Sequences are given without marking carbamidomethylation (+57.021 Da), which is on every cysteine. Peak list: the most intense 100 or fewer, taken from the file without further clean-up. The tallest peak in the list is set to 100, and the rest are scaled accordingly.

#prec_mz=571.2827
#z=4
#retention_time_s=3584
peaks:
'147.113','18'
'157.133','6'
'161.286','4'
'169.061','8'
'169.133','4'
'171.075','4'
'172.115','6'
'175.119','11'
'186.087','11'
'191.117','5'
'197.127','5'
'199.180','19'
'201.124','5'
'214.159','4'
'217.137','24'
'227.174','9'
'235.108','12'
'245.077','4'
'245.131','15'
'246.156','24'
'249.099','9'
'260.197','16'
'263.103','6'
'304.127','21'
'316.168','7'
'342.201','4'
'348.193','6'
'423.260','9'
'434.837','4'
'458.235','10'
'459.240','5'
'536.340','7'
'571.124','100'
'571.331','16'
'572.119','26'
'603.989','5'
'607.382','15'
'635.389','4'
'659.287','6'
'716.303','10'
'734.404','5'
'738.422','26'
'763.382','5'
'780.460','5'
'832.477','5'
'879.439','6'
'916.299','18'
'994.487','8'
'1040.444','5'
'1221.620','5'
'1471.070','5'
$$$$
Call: ELRTECNHYNNIMALYLK (0.99)
Modified residues: only the fixed ones
Chemical formula: C99H156N28O30S2
Theoretical neutral mass: 2281.0984 Da
Mass error: +1.5 ppm
Share of listed intensity explained: 22%
Bond coverage: 8 of 17
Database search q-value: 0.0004
Protein match: DNA damage-binding protein 1 (DDB1, A1A4K3)
Neutral mass: 2281.102 Da
Labelled peaks: 147.113 y_1, 191.117 b_3-18^2, 260.197 y_2, 316.168 internal-IMA, 348.193 internal-ALY, 423.260 y_3, 536.340 y_4, 607.382 y_5, 659.287 b_10^2, 716.303 b_11^2, 738.422 y_6

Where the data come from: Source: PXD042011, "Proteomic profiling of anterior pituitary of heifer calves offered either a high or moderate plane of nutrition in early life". The material is from Bos taurus. Sample conditions: material: anterior pituitary; time: 21 weeks of age. Proteolysis: trypsin. Instrument: Q Exactive HF; fragmentation: HCD.